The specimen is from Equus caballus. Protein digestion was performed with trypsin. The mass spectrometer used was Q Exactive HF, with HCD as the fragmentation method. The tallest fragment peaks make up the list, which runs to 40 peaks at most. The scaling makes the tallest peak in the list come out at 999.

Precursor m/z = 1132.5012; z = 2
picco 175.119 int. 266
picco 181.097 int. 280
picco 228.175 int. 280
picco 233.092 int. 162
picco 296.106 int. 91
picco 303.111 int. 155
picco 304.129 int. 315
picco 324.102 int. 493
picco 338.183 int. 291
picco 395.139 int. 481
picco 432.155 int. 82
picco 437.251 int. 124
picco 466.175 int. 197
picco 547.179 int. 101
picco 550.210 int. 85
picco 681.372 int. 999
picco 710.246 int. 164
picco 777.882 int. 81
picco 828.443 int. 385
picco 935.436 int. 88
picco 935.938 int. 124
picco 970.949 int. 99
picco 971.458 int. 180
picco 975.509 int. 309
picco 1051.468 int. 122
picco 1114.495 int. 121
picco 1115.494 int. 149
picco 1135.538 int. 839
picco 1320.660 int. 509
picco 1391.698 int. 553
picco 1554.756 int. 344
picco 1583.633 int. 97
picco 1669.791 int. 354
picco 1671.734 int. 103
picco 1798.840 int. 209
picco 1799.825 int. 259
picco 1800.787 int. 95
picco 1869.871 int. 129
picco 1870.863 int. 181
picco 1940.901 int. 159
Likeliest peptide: YC(cam)AAEDYAK(cam)C(cam)FFPFVYR
Assignment confidence: good
PTMs: carbamidomethylation on C2, carbamidomethylation on K9 and carbamidomethylation on C10 | Mass error: +0.5 ppm | Share of listed intensity explained: 79% | Cleavages seen: 14 of 16 | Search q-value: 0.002 | Organism: Equus caballus | Neutral mass: 2262.988 Da | Residues whose order the peaks leave open: Y1-C2, P13-F14
Interpreted peaks:
ion	m/z
y1	175.119
a2	296.106
int C(cam)AA	303.111
b2	324.102
y2	338.183
b3	395.139
int C(cam)AAE	432.155
y3	437.251
b4	466.175
y5	681.372
b6	710.246
y11++	777.882
y6	828.443
y14++	935.436
y14++ isotope	935.938
y15++	970.949
y15++ isotope	971.458
y7	975.509
y8	1135.538
y9	1320.660
y10	1391.698
y11	1554.756
b12	1583.633
y12	1669.791
y13	1798.840
y14	1869.871
y14 isotope	1870.863
y15	1940.901